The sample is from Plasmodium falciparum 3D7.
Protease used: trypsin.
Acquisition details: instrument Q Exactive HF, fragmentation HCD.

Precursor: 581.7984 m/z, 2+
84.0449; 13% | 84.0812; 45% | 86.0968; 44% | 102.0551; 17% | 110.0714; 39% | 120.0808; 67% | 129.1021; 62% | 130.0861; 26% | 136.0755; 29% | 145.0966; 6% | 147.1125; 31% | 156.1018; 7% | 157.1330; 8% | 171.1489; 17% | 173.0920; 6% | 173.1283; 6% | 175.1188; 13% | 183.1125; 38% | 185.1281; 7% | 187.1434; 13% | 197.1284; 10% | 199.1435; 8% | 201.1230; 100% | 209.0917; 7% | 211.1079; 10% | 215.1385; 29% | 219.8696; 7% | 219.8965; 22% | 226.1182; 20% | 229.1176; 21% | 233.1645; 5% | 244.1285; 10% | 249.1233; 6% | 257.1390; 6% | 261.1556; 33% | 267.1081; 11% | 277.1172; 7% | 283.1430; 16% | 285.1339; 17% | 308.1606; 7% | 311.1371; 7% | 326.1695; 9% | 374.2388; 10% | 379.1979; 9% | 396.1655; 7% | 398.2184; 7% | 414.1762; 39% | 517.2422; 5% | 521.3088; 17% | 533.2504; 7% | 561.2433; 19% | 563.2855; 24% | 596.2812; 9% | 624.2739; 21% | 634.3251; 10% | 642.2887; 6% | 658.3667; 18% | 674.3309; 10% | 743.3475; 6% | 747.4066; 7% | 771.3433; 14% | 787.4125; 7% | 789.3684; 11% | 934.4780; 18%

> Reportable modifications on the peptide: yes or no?
No.

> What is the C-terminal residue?
That is lysine (K).

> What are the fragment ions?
[(201.1230, "a2"), (120.0808, "immonium F"), (129.1021, "y1-H2O"), (84.0812, "immonium K-NH3"), (86.0968, "immonium L/I"), (414.1762, "internal FEH"), (110.0714, "immonium H"), (261.1556, "y2"), (147.1125, "y1"), (130.0861, "y1-NH3"), (624.2739, "b5-H2O"), (229.1176, "b2"), (561.2433, "internal FEHF"), (934.4780, "y7"), (658.3667, "y5"), (102.0551, "a1"), (285.1339, "internal HF"), (521.3088, "y4"), (771.3433, "b6-H2O"), (84.0449, "immonium E-H2O"), (267.1081, "internal EH"), (244.1285, "y2-NH3"), (374.2388, "y3"), (211.1079, "b2-H2O"), (396.1655, "internal FEH-H2O"), (398.2184, "internal HFI"), (787.4125, "y6"), (277.1172, "internal FE"), (642.2887, "b5"), (249.1233, "internal FE-CO"), (257.1390, "internal HF-CO")]

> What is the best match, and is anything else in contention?
EVFEHFINK, probability 99%

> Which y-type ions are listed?
y1, y2, y3, y4, y5, y6 and y7.

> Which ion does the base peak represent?
Identity of m/z 201.1230: a2 - the first 2 residues (EV), charge 1+, minus CO.

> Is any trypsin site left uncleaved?
No missed sites.

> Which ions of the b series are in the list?
b2 and b5.